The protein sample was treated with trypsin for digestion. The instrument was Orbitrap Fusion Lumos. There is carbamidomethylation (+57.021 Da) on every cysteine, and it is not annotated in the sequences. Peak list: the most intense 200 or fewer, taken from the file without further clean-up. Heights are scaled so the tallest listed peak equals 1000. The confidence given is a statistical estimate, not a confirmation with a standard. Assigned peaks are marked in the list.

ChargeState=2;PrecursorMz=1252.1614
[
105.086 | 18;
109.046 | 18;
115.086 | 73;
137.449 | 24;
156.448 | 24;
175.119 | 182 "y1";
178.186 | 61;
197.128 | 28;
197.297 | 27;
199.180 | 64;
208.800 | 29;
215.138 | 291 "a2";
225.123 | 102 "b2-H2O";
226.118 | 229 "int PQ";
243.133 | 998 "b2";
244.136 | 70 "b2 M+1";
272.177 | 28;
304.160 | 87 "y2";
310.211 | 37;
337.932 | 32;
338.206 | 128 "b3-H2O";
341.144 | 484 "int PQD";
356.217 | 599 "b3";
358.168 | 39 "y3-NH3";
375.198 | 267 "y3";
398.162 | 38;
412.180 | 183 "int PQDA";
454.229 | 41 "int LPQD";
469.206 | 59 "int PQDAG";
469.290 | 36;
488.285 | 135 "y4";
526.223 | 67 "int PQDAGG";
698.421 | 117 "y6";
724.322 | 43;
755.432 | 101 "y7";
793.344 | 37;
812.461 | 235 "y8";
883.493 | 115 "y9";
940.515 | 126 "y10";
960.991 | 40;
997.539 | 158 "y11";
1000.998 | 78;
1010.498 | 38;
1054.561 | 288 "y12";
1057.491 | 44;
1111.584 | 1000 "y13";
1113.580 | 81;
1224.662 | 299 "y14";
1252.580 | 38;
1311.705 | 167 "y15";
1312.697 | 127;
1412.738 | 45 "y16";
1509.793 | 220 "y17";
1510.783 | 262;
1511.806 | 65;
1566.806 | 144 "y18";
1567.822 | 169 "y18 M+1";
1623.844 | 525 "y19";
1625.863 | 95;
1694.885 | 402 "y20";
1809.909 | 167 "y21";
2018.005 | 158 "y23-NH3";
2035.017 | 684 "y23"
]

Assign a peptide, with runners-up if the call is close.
{"ELLLPQDAGGPTSLGGGGAGGPLLAER": "near certain, 99%"}

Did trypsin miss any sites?
None were missed.

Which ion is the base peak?
You are looking at y13 at m/z 1111.584, which corresponds to the last 13 residues (GGGGAGGPLLAER), charge 1+.

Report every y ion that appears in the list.
y1, y2, y3, y4, y6, y7, y8, y9, y10, y11, y12, y13, y14, y15, y16, y17, y18, y19, y20, y21 and y23.